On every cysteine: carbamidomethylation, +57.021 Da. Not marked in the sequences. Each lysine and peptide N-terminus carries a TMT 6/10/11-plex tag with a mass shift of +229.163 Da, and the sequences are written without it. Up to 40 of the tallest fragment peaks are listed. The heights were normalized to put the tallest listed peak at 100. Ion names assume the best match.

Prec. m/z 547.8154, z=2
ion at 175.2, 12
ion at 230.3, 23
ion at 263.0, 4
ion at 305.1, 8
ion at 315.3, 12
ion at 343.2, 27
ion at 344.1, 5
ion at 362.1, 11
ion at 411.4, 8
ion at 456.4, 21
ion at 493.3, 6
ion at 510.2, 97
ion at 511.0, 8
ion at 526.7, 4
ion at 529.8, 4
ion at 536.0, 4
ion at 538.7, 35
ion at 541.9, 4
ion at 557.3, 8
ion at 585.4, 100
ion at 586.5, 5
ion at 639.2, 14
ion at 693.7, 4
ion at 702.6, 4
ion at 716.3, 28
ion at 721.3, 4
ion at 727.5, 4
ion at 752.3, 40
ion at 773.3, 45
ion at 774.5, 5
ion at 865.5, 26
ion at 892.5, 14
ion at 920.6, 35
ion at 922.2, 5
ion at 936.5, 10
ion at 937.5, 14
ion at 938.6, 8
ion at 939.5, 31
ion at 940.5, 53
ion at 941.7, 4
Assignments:
| m/z | ion |
|---|---|
| 175.2 | y(1) |
| 305.1 | y(2)-NH3 |
| 315.3 | a(1) |
| 343.2 | b(1) |
| 362.1 | y(3)-NH3 |
| 456.4 | b(2) |
| 493.3 | y(4)-NH3 |
| 510.2 | y(4) |
| 538.7 | precursor-H2O²⁺ |
| 557.3 | a(3) |
| 585.4 | b(3) |
| 586.5 | b(3) iso1 |
| 639.2 | y(5) |
| 716.3 | b(4) |
| 752.3 | y(6) |
| 773.3 | b(5) |
| 774.5 | b(5) iso1 |
| 892.5 | a(6) |
| 920.6 | b(6) |
Possible identities:
#1 LLEMGFR - 99%
PTMs: only the fixed ones
Formula: C47[13C]4H84N11[15N]O12S
Precursor mass error: +0.5 ppm
Matched intensity: 69%
Cleavages seen: 6 of 6
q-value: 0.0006
Source protein: DEAD-box ATP-dependent RNA helicase 28 (PAPYR_582, A0ABQ8UTZ3)
Protein positions: 373-379
Organism: Paratrimastix pyriformis

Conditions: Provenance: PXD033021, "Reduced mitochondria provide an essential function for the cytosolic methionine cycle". Source organism: Paratrimastix pyriformis. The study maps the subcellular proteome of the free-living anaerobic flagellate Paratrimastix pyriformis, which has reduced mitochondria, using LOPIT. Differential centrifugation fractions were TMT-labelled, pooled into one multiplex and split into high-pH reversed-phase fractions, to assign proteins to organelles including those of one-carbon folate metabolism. Sample details: material: cells; tmt channels: differential centrifugation subcellular fractions (LOPIT). The proteins were cleaved with trypsin. Setup: Orbitrap Fusion, CID. Fragment m/z values are accurate only to about 0.5.